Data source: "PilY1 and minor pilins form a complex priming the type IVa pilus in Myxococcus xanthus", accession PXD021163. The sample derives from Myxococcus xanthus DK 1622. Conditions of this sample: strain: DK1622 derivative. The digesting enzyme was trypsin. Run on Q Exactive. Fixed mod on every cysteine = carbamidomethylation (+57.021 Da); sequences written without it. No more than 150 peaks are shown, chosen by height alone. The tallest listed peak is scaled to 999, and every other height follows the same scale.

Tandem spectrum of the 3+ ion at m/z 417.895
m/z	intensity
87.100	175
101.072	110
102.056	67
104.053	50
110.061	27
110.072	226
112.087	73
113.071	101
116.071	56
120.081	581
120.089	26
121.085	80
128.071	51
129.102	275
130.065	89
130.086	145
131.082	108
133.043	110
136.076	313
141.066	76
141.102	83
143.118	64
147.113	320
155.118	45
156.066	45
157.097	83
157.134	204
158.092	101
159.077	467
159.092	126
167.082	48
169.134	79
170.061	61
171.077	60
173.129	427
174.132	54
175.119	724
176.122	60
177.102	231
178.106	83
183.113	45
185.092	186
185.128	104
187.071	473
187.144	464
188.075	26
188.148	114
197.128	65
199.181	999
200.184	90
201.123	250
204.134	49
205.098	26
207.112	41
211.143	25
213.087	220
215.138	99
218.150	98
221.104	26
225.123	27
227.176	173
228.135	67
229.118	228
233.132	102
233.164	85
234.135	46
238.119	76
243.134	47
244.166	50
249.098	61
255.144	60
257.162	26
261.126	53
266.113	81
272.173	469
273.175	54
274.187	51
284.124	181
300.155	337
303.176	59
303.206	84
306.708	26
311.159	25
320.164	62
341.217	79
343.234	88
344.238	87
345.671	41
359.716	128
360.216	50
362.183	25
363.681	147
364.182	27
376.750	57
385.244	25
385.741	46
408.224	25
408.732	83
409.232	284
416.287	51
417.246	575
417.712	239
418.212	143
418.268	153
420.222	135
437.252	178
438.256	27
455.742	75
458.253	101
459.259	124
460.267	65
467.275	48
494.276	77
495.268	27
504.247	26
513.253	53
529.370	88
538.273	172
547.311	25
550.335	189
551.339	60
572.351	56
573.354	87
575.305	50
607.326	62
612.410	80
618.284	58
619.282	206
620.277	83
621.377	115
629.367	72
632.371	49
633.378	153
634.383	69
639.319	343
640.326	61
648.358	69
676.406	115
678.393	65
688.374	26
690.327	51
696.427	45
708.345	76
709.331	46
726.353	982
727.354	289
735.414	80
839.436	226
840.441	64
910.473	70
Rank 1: LLDALSTEHPR
Chance of being right: 99%
PTMs: none
Bond coverage: 9 of 10
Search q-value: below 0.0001
From protein: Aminopeptidase N (MXAN_0644, Q1DEL1)
Position in protein: 618-628
Precursor neutral mass: 1250.663 Da
Order taken from the database: none
Identified fragments:
immonium E: 102.056
immonium H: 110.072
immonium R-17: 112.087
y1-17: 158.092
y1: 175.119
y1 isotope: 176.122
a2: 199.181
a2 isotope: 200.184
b2: 227.176
y2-17: 255.144
y4-17^2: 261.126
y2: 272.173
y2 isotope: 273.175
internal-LDA: 300.155
y5-18^2: 311.159
y5^2: 320.164
y6^2: 363.681
y6^2 isotope: 364.182
y3: 409.232
y7^2: 420.222
y8^2: 455.742
y9-18^2: 504.247
y9^2: 513.253
y4: 538.273
y5: 639.319
y5 isotope: 640.326
y6-18: 708.345
y6-17: 709.331
y6: 726.353
y6 isotope: 727.354
y7: 839.436
y7 isotope: 840.441
y8: 910.473